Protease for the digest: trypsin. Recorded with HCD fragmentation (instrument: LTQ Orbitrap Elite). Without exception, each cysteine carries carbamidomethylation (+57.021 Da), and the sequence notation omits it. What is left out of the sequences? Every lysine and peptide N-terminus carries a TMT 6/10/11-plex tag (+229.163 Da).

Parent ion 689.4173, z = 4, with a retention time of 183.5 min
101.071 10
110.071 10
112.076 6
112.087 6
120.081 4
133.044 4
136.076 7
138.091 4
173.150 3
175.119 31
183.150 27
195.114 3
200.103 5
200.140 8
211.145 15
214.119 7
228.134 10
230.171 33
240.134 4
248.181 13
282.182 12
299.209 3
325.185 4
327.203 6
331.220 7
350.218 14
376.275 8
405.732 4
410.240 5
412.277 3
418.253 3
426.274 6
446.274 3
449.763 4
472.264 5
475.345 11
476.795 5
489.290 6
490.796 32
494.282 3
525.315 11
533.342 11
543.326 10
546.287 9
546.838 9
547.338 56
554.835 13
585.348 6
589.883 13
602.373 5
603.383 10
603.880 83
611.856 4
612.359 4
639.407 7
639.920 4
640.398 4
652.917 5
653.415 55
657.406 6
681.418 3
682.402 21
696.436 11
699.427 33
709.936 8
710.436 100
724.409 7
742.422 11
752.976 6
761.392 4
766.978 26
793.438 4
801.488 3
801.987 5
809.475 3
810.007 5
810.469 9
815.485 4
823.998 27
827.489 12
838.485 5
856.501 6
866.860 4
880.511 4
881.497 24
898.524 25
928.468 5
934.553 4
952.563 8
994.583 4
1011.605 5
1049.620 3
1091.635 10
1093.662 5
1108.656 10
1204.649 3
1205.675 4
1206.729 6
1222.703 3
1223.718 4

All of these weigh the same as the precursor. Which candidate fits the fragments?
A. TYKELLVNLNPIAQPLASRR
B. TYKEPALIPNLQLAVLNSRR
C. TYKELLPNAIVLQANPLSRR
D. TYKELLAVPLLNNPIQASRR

A, which is TYKELLVNLNPIAQPLASRR.

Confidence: secure, 99%
Assigned peaks:
  175.119 y1+
  418.253 y3+
  489.290 y4+
  602.373 y5+
  699.427 y6+
  350.218 y6++
  827.489 y7+
  898.524 y8+
  449.763 y8++
  1011.605 y9+
  1108.656 y10+
  554.835 y10++
  1222.703 y11+
  611.856 y11++
  952.563 y17++
  331.220 b1+
  494.282 b2+
  426.274 b3++
  490.796 b4++
  1093.662 b5+
  547.338 b5++
  603.880 b6++
  653.415 b7++
  710.436 b8++
  766.978 b9++
  823.998 b10++
  472.264 y4-NH3+
  585.348 y5-NH3+
  681.418 y6-H2O+
  682.402 y6-NH3+
  809.475 y7-H2O+
  405.732 y7-NH3++
  880.511 y8-H2O+
  881.497 y8-NH3+
  994.583 y9-NH3+
  1091.635 y10-NH3+
  1205.675 y11-NH3+
  815.485 b10-NH3++
  183.150 internal PI-CO
  200.103 internal AQ
  200.140 internal NL-CO
  211.145 internal PI
  214.119 internal VN
  228.134 internal NL
  282.182 internal PIA
  325.185 internal LNP
  327.203 internal LVN
  410.240 internal PIAQ
  525.315 internal PLASR
  101.071 imm(Q)
  112.087 imm(R-NH3)
  136.076 imm(Y)
  230.171 whole tag
  612.359 y11++ M+1